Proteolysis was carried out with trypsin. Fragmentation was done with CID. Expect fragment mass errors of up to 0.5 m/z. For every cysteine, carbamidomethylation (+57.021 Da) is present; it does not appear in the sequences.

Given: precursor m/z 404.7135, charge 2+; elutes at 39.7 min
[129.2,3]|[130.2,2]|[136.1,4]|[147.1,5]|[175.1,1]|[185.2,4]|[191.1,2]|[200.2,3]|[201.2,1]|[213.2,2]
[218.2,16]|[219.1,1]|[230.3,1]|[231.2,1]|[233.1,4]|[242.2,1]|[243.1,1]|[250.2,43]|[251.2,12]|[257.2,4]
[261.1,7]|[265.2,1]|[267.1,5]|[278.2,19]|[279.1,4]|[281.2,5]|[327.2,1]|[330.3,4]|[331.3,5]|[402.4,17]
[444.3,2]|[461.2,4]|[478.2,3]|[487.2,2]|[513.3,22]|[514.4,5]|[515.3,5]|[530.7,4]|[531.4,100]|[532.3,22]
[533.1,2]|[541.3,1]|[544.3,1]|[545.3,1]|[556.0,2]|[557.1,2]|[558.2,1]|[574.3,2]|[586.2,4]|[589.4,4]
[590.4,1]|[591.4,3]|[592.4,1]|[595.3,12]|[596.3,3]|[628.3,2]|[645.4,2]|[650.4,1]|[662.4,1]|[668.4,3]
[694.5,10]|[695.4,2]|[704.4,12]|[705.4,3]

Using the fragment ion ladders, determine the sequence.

The 2+ precursor ion, m/z 404.7135, has neutral mass 807.412 Da.

For the y series, read from the C-terminus and start from water plus a proton (19.018):
y1 147.1: +128.1 = K/Q
y2 218.2: +71.1 = A
y3 331.3: +113.1 = L/I
y4 402.4: +71.1 = A
y5 531.4: +129.0 = E
y6 694.5: +163.1 = Y
MH+ minus the last y ion: 113.9 = N

The b series goes from the N-terminus, and its starting value is a proton (1.007):
b2 278.2: +277.2 = possibly N + Y (order not shown)
b4 478.2: +200.0 = possibly A + E, or L/I + S, or T + V (order not shown)
b5 591.4: +113.2 = L/I
From the final b ion to the whole peptide (MH+ minus water): 199.0 = possibly A + K/Q (order not shown)

Sequence matched: NYEAIAK (theoretical mass 807.413 Da). The steps do not tell L from I or K from Q, so the letters chosen there are not shown by the ladders.

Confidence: 0.99
Peaks accounted for:
- 147.1: y1
- 218.2: y2
- 331.3: y3
- 402.4: y4
- 531.4: y5
- 694.5: y6
- 278.2: b2
- 478.2: b4
- 591.4: b5
- 129.2: y1-H2O
- 200.2: y2-H2O
- 513.3: y5-H2O
- 261.1: b2-NH3
- 461.2: b4-NH3
- 574.3: b5-NH3
- 645.4: b6-NH3
- 250.2: a2
- 136.1: Y immonium
- 532.3: y5 isotope
- 592.4: b5 isotope
- 695.4: y6 isotope